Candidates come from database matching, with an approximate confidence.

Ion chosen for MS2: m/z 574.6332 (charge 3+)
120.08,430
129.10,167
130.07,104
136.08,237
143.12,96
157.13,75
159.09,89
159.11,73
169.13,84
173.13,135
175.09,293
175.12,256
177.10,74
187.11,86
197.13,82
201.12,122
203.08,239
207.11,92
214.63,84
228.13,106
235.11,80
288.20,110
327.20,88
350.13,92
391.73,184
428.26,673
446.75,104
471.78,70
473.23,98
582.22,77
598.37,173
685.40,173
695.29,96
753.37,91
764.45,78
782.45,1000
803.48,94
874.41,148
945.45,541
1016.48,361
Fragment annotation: {"y1": 175.12, "y4": 428.26, "y4^2": 214.63, "y6": 598.37, "y7": 685.40, "y8": 782.45, "y8^2": 391.73, "b2": 235.11, "b3": 350.13, "y8-H2O": 764.45, "y9-H2O^2": 446.75, "a2": 207.11, "SV-CO internal": 159.11, "PV-CO internal": 169.13, "LS-CO internal": 173.13, "SV internal": 187.11, "PV internal": 197.13, "LS internal": 201.12, "VQ internal": 228.13, "F immonium": 120.08, "Y immonium": 136.08}
Shortlist: {"FSDYLSVQPSGIPVGR": "90%"}
PTMs: none | Formula: C78H120N20O24 | Monoisotopic mass: 1720.8784 Da | Precursor mass error: -0.4 ppm | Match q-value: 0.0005 | Order taken from the database: F1-S2, Y4-Q8, G11-I12, P13-G15

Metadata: Recorded for this sample: organism: Synechococcus; treatment: uninfected. The protein sample was treated with trypsin for digestion. Fragment spectra were generated by HCD and measured on Q Exactive.